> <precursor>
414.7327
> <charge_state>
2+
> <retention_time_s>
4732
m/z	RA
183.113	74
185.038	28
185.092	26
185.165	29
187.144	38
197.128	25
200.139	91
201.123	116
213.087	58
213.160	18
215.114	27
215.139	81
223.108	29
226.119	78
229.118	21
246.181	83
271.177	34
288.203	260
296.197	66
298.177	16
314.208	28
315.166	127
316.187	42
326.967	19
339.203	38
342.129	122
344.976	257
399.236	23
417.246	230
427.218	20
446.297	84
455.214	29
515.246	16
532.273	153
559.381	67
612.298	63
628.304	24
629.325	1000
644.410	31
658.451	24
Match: AKPDEIR
Reliability: almost certain
Close rivals: none found
Calculated monoisotopic mass: 827.4501 Da
Cleavages seen: 4 of 6
Protein match: Acetyl-coenzyme A synthetase (acsA, Q8KBY0)
Organism: Chlorobaculum tepidum
Termini: one end was not made by the enzyme
Labelled peaks: {"y2": 288.203, "y3": 417.246, "y4": 532.273, "y5": 629.325, "y5++": 315.166, "b2": 200.139, "y2-NH3": 271.177, "y3-H2O": 399.236, "y4-NH3": 515.246, "y5-NH3": 612.298, "b2-NH3": 183.113, "int. PD-CO": 185.092, "int. PD": 213.087, "int. PDE": 342.129, "int. PDEI": 455.214}

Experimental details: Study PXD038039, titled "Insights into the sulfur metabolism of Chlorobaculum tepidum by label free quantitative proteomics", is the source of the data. Taxon: Chlorobaculum tepidum TLS. Recorded for this sample: material: whole cell lysate; time: 20 hours post incubation. Proteolytic enzyme: trypsin. Ions fragmented via HCD.